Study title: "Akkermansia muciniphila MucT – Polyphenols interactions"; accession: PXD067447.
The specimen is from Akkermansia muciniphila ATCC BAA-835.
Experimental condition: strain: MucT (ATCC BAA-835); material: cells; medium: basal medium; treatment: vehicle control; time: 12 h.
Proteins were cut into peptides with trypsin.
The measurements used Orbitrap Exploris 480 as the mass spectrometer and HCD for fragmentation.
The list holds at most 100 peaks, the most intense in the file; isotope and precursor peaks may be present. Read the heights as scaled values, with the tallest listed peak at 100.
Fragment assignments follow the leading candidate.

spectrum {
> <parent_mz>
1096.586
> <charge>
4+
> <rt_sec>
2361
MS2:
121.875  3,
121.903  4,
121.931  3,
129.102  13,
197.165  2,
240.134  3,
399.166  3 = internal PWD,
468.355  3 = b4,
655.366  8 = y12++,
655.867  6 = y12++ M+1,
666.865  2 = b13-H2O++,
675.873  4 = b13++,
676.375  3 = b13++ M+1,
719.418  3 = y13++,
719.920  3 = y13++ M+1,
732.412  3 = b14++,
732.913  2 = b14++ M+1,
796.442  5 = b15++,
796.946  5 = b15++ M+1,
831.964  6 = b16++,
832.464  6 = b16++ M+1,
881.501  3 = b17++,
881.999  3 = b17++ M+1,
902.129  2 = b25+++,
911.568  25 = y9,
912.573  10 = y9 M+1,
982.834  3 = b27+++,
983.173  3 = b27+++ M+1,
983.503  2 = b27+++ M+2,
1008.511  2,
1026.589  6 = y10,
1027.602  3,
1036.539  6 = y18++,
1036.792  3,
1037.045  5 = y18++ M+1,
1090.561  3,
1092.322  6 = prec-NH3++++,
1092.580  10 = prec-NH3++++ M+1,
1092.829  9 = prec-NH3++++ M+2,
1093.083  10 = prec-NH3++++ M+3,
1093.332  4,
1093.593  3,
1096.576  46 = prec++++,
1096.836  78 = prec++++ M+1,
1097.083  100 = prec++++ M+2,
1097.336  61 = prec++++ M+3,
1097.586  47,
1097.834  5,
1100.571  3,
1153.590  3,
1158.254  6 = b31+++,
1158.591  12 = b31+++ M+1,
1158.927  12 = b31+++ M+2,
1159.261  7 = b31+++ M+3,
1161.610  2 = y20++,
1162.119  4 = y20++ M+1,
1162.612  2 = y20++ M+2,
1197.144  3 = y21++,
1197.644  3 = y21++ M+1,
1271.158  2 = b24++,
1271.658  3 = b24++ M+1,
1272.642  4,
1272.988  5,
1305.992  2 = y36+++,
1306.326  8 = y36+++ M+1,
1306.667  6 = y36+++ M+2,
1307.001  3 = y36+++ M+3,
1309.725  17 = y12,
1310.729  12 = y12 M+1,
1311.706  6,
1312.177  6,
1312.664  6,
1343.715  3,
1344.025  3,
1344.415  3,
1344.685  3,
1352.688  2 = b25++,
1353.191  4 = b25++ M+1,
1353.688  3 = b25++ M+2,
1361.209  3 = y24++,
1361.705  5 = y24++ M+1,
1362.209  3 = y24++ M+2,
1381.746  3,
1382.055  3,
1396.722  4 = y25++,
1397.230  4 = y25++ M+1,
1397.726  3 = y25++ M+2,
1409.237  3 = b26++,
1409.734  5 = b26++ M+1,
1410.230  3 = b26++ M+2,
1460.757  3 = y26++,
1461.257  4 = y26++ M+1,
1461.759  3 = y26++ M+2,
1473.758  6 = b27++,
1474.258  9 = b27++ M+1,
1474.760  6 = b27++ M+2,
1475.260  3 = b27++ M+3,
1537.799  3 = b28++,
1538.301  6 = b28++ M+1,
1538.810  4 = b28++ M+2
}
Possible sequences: {"KILLTGQATHADTIQAVNDAHIDNYLEKPWDPAVLLATAR": "high, 99%"}
Modifications: none; Monoisotopic mass: 4382.3023 Da; Matched intensity: 81%; Protein's organism: Akkermansia muciniphila; Order taken from the database: K1-L4, T5-T13, N18-D19, H21-I22, D23-N24, P29-W30, P32-R40